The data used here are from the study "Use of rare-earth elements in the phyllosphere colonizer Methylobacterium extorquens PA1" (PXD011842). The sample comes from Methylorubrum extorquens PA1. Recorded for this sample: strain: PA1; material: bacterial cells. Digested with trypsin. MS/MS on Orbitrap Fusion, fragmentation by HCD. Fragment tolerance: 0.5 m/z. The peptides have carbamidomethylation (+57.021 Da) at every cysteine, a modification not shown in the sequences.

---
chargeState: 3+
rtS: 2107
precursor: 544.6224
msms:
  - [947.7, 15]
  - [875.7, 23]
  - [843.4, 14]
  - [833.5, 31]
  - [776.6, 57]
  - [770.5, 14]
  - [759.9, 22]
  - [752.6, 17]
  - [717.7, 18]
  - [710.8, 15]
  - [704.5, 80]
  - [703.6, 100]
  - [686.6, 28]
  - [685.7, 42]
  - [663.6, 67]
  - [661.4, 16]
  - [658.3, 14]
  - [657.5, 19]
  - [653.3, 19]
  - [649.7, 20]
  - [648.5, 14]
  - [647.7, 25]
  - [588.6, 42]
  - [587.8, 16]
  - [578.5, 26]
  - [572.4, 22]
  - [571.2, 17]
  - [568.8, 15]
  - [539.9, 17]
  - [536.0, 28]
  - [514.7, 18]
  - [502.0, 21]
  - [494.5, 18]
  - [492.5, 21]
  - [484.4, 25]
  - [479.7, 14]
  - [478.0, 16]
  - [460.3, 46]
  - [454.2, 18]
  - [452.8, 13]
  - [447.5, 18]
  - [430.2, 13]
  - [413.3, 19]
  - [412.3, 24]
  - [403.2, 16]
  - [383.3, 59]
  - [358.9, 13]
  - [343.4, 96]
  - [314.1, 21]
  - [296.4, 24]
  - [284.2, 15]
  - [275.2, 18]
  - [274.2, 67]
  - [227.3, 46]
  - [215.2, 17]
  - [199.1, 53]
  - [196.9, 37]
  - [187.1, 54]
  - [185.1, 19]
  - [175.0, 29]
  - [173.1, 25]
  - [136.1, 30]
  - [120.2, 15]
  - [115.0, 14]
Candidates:
#1 RIITYGENPQADVR - 99%
Theoretical neutral mass: 1630.8427 Da
Explained intensity: 20%
Bonds covered: 6 of 13
Fragment matches: 136.1 imm Y, 274.2 y2, 343.4 y6++, 383.3 b3, 460.3 y4, 484.4 b4, 833.5 b7, 947.7 b8